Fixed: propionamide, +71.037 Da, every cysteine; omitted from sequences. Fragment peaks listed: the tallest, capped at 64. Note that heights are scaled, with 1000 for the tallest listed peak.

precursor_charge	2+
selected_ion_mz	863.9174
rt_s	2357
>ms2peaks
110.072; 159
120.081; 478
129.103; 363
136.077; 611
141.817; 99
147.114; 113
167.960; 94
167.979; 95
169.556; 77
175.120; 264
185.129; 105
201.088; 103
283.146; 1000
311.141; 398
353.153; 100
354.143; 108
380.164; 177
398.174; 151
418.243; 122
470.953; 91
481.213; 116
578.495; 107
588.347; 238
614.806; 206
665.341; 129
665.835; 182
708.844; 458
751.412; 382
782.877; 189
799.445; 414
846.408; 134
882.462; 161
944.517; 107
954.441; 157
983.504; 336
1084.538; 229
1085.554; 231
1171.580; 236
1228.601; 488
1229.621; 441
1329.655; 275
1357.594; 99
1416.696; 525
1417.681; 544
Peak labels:
a2 283.146
Y immonium 136.077
y13 1416.696
y11 1228.601
F immonium 120.081
y13^2 708.844
b2 311.141
y6 751.412
y8 983.504
y12 1329.655
y1 175.120
y5 588.347
y10 1171.580
y9 1084.538
y11^2 614.806
b3-18 380.164
y7 882.462
b3 398.174
y3 418.243
b4-18 481.213
Shortlist:
1) YFSTGSTTMYGLKDR, 99%
Mods: none; Formula: C76H115N19O25S; Precursor error: +9.9 ppm; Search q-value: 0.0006; Source protein: Dissimilatory sulfite reductase D (DsrD) (SAMN02745219_00874, A0A1M6DA61); Observed mass: 1725.820 Da

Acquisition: Source organism: Desulfofundulus sp. TPOSR. The sample: strain: TPOSR (DSM 110707); genome: GCF_011393055.1; material: cells; treatment: lactate (20 mM) as electron donor; time: mid-exponential phase. Digestion enzyme: trypsin. Fragmentation was carried out by HCD, with Orbitrap Exploris 480 as the instrument.